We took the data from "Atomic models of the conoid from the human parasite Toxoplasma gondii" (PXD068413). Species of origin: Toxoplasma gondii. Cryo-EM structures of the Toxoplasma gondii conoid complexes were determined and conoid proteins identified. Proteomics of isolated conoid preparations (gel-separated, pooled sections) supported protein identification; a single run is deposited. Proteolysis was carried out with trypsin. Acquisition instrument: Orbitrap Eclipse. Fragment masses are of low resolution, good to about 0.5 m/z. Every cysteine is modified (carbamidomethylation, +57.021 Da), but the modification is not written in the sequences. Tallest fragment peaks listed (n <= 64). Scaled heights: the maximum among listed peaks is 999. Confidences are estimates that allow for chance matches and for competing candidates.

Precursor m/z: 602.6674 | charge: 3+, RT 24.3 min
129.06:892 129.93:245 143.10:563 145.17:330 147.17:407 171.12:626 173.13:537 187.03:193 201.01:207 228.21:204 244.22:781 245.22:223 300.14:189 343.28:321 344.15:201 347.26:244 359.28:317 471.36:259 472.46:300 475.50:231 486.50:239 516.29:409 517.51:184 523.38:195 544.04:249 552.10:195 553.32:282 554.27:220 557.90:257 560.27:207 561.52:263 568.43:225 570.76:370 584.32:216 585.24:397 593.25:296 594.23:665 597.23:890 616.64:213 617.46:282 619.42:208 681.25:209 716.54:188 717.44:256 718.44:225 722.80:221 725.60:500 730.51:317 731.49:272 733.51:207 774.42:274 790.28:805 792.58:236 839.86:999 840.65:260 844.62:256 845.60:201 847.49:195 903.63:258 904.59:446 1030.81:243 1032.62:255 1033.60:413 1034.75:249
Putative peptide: KVEVRPLHDDGNVSLK (99%)
Modifications: none
Elemental formula: C78H132N24O25
Calculated monoisotopic mass: 1804.9795 Da
Bonds covered: 9 of 15
Assignments:
  129.06 y1-18
  147.17 y1
  228.21 b2
  347.26 y3
  471.36 b8-18^2
  516.29 b14^3
  560.27 y5
  617.46 y6
  725.60 y13^2
  730.51 b13^2
  790.28 y14^2
  839.86 y15^2
  847.49 y8